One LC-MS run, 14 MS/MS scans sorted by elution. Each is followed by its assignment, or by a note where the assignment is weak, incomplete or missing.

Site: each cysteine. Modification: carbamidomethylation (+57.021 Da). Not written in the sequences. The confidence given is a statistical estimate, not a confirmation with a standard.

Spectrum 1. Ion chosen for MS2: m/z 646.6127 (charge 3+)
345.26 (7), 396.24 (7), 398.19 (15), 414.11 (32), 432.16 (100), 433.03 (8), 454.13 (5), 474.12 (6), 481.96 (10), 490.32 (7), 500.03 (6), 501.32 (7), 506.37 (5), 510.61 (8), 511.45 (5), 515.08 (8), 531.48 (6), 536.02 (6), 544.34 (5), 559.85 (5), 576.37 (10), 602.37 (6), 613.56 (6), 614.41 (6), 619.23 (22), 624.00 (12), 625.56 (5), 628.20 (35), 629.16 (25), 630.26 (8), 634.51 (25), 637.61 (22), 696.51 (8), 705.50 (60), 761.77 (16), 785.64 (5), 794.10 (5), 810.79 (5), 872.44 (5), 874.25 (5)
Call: EGNDLYHEM(ox)QESGVGEK
Conf.: 0.90
Formula: C79H120N22O33S
Bonds covered: 4 of 16
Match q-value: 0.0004
Species: Trichococcus patagoniensis
Precursor neutral mass: 1936.816 Da
Matched peaks: 398.19 b4-H2O, 432.16 y4, 433.03 y4 13C, 481.96 y9-H2O^2, 576.37 y6, 624.00 y11^2, 705.50 y7 or y12^2, 761.77 y13^2

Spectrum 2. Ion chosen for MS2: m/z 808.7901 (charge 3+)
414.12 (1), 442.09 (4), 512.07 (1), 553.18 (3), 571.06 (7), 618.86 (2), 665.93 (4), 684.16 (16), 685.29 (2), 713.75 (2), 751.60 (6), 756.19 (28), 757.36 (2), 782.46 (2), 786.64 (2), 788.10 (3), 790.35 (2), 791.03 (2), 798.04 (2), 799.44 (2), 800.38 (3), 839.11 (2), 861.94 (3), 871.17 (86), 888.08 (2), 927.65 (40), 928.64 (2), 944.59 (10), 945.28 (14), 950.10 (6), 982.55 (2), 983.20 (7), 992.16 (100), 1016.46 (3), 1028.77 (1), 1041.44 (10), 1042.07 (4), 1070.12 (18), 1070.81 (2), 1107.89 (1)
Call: GDLGVEIPTEEVPIAQKM(ox)LIKK
Conf.: 0.60
Could also be: another sequence or form [0.40]
Precursor neutral mass: 2423.348 Da
Matched peaks: 442.09 b5, 553.18 b6-H2O, 571.06 b6, 684.16 b7, 685.29 b7 13C, 861.94 y15-H2O^2, 871.17 y15^2, 927.65 y16^2, 992.16 y17^2, 1041.44 y18^2, 1070.12 y19^2

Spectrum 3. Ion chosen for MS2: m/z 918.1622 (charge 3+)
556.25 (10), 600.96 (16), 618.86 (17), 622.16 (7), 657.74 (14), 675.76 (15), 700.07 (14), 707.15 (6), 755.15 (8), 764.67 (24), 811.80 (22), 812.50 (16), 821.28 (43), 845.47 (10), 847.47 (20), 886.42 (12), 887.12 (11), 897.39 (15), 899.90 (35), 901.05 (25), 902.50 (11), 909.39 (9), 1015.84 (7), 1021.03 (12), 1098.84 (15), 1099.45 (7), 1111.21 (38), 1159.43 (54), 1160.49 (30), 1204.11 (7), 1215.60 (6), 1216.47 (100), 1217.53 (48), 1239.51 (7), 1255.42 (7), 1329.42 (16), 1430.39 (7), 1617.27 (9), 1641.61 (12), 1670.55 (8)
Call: VSQGLM(ox)VARGDLGVEIPTEEVPIAQK
Conf.: 0.90
Formula: C119H202N32O40S
Bonds covered: 7 of 25
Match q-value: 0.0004
Species: Trichococcus patagoniensis
Precursor neutral mass: 2751.465 Da
Matched peaks: 556.25 y5, 622.16 b12^2, 764.67 b15^2, 811.80 y15^2, 821.28 b16^2, 1098.84 b21^2, 1111.21 y10, 1204.11 b23^2, 1215.60 a12, 1239.51 b24^2, 1641.61 b16

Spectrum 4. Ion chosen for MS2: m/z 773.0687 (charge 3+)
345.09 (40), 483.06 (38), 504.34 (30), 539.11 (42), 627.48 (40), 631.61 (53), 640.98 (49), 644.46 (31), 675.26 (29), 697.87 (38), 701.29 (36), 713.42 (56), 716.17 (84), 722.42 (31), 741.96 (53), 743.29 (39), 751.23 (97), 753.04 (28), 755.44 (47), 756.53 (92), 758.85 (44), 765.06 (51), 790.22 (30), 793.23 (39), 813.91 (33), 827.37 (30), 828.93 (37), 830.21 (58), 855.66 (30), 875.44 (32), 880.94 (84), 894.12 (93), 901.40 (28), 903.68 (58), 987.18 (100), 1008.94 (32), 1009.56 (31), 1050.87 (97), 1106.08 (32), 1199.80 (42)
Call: SEQIVTIDGADAKDLDDAISLK
Conf.: 0.90
Formula: C98H165N25O39
Bonds covered: 6 of 21
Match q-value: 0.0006
Species: Trichococcus patagoniensis
Precursor neutral mass: 2316.184 Da
Matched peaks: 345.09 b3, 701.29 y20^3, 716.17 y14^2, 722.42 b14^2, 880.94 y17^2, 894.12 b17^2, 987.18 y19^2, 1050.87 y20^2

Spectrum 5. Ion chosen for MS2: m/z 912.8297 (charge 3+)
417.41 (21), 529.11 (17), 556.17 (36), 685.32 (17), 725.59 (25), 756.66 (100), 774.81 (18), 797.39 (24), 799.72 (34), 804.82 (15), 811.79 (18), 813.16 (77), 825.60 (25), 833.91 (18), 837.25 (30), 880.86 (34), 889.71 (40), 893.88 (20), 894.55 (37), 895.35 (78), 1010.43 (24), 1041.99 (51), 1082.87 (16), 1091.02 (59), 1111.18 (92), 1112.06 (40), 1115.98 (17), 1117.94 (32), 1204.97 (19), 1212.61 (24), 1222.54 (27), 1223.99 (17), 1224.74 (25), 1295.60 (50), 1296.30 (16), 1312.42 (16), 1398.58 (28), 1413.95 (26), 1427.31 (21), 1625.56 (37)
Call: VSQGLMVARGDLGVEIPTEEVPIAQK
Conf.: 0.60
Could also be: another sequence or form [0.40]
Precursor neutral mass: 2735.467 Da
Matched peaks: 556.17 y5, 756.66 b15^2, 804.82 b16-NH3^2 or b16-H2O^2, 811.79 y15^2, 813.16 b16^2, 1041.99 b20^2, 1091.02 b21^2, 1111.18 y10, 1112.06 y10 13C, 1222.54 b24-H2O^2, 1224.74 y11, 1295.60 b25^2, 1625.56 b16

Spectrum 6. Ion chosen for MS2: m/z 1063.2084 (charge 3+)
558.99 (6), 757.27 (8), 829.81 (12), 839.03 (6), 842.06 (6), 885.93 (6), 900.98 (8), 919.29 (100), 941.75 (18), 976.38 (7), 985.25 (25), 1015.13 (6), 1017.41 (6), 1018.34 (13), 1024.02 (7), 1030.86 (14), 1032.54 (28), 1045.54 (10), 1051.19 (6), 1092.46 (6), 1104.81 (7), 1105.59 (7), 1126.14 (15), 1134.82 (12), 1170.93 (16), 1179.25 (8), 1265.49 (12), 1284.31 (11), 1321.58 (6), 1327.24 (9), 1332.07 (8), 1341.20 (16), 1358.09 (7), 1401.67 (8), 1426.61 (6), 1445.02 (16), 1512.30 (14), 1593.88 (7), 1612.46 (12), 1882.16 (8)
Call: NLATGSNVEVGEAVGTIAAQSIGEPGTQLTM(ox)R
Conf.: 0.90
Formula: C132H223N39O50S
Bonds covered: 6 of 31
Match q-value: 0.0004
Species: Trichococcus patagoniensis
Precursor neutral mass: 3186.603 Da
Matched peaks: 757.27 b8, 919.29 y8, 941.75 b20^2, 976.38 b21-H2O^2, 985.25 b10 or b21^2, 1126.14 b24-H2O^2, 1134.82 b24^2, 1265.49 y25^2, 1445.02 y29^2, 1612.46 b17

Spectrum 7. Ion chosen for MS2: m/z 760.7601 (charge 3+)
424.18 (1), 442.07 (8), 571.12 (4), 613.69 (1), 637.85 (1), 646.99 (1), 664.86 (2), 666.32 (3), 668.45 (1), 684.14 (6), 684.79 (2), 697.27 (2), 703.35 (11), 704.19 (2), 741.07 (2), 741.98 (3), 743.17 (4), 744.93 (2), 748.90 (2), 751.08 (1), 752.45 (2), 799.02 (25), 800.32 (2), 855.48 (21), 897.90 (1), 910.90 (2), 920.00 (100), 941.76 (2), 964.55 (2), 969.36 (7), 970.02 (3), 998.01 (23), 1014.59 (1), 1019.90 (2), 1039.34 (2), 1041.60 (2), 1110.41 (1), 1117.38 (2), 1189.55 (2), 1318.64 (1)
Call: GDLGVEIPTEEVPIAQKMLIK
Conf.: 0.90
Formula: C102H174N24O32S
Bonds covered: 6 of 20
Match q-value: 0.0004
Species: Trichococcus patagoniensis
Precursor neutral mass: 2279.258 Da
Matched peaks: 442.07 b5, 571.12 b6, 666.32 b7-H2O, 684.14 b7, 703.35 y19^3, 799.02 y14^2, 855.48 y15^2, 920.00 y16^2, 969.36 y17^2, 998.01 y18^2

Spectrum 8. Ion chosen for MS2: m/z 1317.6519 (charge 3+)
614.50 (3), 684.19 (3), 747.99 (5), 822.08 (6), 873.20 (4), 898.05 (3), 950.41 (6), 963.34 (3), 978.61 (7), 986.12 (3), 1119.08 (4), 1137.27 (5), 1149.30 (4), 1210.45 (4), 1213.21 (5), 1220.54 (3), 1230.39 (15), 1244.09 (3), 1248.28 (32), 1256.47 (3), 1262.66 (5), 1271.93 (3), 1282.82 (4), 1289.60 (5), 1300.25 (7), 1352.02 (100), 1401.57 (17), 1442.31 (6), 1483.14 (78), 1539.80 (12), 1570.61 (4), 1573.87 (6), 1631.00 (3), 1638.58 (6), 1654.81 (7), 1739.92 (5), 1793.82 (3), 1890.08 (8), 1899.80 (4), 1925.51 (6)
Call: DGSITSIQAIYVPADDYTDPAPATTFAHLDATTNLER
Conf.: 0.60
Could also be: another sequence or form [0.40]
Precursor neutral mass: 3949.934 Da
Matched peaks: 873.20 b9, 963.34 y18^2, 986.12 b10, 1149.30 b11, 1210.45 y22^2, 1230.39 b12-H2O, 1248.28 b12, 1352.02 y25^2, 1401.57 y26^2, 1483.14 y27^2, 1539.80 y28^2, 1573.87 b30^2

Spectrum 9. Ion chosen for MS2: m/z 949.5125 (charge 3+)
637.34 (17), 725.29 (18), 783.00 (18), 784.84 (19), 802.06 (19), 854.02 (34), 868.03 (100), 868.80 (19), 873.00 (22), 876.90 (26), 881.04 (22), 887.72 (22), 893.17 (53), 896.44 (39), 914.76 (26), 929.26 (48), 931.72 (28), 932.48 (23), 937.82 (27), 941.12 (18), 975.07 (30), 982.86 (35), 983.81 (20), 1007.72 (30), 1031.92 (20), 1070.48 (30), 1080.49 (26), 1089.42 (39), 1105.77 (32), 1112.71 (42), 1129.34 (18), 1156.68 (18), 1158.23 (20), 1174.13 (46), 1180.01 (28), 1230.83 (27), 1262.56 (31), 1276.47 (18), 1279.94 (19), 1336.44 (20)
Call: MHMTGQVPAGNVLIDGIGVGDIGNIVLR
Conf.: 0.90
Formula: C123H208N36O37S2
Bonds covered: 6 of 27
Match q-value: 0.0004
Species: Trichococcus patagoniensis
Precursor neutral mass: 2845.516 Da
Matched peaks: 725.29 b14^2, 783.00 b15^2, 868.03 b17^2, 896.44 b18^2, 982.86 y20^2, 1031.92 y21^2 or b21^2, 1112.71 y11, 1174.13 b24^2 or y24^2, 1230.83 b25^2

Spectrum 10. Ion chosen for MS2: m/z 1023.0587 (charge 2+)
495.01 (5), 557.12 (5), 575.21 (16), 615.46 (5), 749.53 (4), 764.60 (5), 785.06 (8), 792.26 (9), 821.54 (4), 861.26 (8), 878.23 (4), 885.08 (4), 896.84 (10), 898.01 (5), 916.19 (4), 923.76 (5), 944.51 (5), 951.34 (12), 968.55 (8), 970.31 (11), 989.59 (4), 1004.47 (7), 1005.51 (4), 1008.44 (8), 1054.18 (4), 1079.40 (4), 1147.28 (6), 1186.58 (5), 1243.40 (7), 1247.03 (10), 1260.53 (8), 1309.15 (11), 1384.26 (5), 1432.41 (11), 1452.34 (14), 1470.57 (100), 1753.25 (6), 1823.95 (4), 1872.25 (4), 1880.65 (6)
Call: TAAFALPILQNLTEEGTAGK
Conf.: 0.60
Could also be: another sequence or form [0.40]
Precursor neutral mass: 2044.103 Da
Matched peaks: 557.12 b6-H2O, 575.21 b6, 785.06 b8, 792.26 y8, 1008.44 b10-H2O, 1147.28 y11, 1243.40 y12-NH3, 1260.53 y12, 1470.57 y14, 1823.95 b18-H2O, 1880.65 b19-H2O

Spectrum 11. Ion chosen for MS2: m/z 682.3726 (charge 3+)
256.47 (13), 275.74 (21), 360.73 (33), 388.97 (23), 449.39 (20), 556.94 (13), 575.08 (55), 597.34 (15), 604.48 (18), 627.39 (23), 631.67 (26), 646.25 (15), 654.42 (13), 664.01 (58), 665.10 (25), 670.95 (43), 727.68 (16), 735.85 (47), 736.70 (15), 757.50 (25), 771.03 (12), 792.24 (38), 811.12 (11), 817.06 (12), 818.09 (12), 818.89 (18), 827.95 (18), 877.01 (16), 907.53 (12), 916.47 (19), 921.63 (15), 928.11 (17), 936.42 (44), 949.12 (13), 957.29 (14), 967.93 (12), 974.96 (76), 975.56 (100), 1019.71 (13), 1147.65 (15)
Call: TAAFALPILQNLTEEGTAGK
Conf.: 0.90
Formula: C91H149N23O30
Bonds covered: 5 of 19
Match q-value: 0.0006
Species: Trichococcus patagoniensis
Precursor neutral mass: 2044.096 Da
Matched peaks: 575.08 b6, 627.39 b12^2, 654.42 b7-H2O, 735.85 y14^2, 757.50 a8, 792.24 y8, 827.95 y16^2, 877.01 b17-H2O^2, 921.63 b18^2, 928.11 y18-H2O^2, 1147.65 y11

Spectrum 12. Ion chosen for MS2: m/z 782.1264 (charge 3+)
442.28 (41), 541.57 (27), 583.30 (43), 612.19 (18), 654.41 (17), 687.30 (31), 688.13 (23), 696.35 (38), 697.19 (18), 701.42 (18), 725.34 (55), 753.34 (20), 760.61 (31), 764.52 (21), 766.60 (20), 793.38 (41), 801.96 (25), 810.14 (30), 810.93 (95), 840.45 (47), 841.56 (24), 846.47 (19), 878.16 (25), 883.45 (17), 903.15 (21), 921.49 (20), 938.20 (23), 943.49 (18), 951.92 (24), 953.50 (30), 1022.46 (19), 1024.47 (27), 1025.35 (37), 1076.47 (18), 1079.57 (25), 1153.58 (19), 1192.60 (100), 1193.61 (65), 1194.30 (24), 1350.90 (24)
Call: (pyro)-QSVREPLQTGLKALDALVPIGR
Conf.: 0.90
Formula: C104H178N30O31
Bonds covered: 11 of 21
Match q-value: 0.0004
Species: Trichococcus patagoniensis
Precursor neutral mass: 2343.357 Da
Matched peaks: 442.28 y4, 583.30 b5, 654.41 y6, 687.30 b13-H2O^2, 696.35 b13^2, 725.34 y7, 753.34 b14^2, 793.38 b7, 810.93 b15^2, 840.45 y8, 841.56 y8 13C, 921.49 b8, 943.49 b18-NH3^2 or b18-H2O^2, 951.92 b18^2, 953.50 y9, 1022.46 b9, 1024.47 y10 or y19^2, 1079.57 b10, 1192.60 b11, 1193.61 b11 13C

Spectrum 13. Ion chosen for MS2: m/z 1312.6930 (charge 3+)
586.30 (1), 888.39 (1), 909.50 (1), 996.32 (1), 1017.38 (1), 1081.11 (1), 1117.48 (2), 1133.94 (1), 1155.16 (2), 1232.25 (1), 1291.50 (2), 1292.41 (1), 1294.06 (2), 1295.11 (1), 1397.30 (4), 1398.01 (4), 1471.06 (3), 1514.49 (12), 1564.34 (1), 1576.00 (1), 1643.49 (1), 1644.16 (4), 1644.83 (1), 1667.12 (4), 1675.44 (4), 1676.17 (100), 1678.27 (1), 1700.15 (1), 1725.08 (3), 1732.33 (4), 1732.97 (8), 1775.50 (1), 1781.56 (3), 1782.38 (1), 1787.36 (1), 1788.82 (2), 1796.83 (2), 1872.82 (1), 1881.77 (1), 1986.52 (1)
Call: GSVTQIPILSM(ox)PEDDITHPIPDLTGYITEGQIILSR
Conf.: 0.90
Formula: C174H283N43O58S
Bonds covered: 7 of 35
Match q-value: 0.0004
Species: Trichococcus patagoniensis
Precursor neutral mass: 3935.057 Da
Matched peaks: 1397.30 y25^2, 1471.06 y26^2, 1514.49 y27^2, 1667.12 y30-H2O^2, 1676.17 y30^2, 1725.08 b32^2, 1732.33 y31^2, 1781.56 b33^2

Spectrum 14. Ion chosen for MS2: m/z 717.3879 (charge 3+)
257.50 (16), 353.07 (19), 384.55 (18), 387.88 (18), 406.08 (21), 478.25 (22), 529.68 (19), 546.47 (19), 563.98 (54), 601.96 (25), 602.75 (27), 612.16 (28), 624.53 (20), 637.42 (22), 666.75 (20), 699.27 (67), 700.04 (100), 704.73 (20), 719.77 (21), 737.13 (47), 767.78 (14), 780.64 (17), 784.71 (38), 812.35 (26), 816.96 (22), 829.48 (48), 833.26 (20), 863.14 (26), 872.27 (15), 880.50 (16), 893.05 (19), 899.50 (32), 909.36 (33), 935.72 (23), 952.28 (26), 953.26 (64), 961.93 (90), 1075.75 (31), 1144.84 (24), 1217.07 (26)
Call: NIYAQLIDDVAGVTLASASTK
Conf.: 0.90
Formula: C94H156N24O33
Bonds covered: 5 of 20
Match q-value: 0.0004
Species: Trichococcus patagoniensis
Precursor neutral mass: 2149.142 Da
Matched peaks: 546.47 y6-H2O, 637.42 b12^2, 829.48 b16^2, 880.50 y18^2, 899.50 b18-H2O^2, 952.28 b19^2, 953.26 y19-H2O^2, 961.93 y19^2

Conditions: This one is from Trichococcus patagoniensis. Sample details: strain: DSM 18806T; material: cells; treatment: growth at 0 °C; extract: French press lysate, in-gel tryptic digest; fraction: gel slice b. The protein sample was treated with trypsin for digestion. Setup: LTQ Orbitrap, CID. Fragments were measured at unit resolution, so match them within 0.5 m/z.